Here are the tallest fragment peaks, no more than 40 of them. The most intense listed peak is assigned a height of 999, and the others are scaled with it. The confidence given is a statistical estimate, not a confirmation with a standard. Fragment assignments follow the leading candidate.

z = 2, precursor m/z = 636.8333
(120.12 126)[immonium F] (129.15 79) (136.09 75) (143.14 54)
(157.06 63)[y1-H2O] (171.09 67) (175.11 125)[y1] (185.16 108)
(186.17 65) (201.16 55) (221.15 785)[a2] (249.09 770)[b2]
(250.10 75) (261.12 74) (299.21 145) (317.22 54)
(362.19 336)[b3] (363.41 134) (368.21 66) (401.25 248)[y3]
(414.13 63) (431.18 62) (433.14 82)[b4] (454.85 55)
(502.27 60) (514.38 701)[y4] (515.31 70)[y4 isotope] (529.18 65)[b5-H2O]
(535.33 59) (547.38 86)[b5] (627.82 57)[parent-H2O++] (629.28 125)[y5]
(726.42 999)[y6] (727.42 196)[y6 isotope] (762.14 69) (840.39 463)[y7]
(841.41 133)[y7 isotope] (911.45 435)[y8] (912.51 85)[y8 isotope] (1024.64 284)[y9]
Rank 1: TFLANPDLPER
Confidence in the match: 99%
Mods: none
Calculated monoisotopic mass: 1271.6510 Da
Error: +0.8 ppm
Cleavages seen: 8 of 10
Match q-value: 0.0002
Residues whose order the peaks leave open: T1-F2, P9-E10

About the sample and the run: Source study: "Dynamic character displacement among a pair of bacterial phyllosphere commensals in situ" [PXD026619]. Species in the dataset: Rhizobium sp. Leaf68 and Sphingomonas sp. Leaf257. Two leaf commensal bacteria, Sphingomonas Leaf257 and Rhizobium Leaf68, were recovered from Arabidopsis phyllosphere after mono- or co-colonization and their proteomes compared. Growth on agar served as a reference to in planta conditions. The aim was to test whether co-occurrence shifts proteome allocation. The proteins were cleaved with trypsin. Spectra were recorded on Orbitrap Fusion using HCD fragmentation. Fragment masses are of low resolution, good to about 0.5 m/z.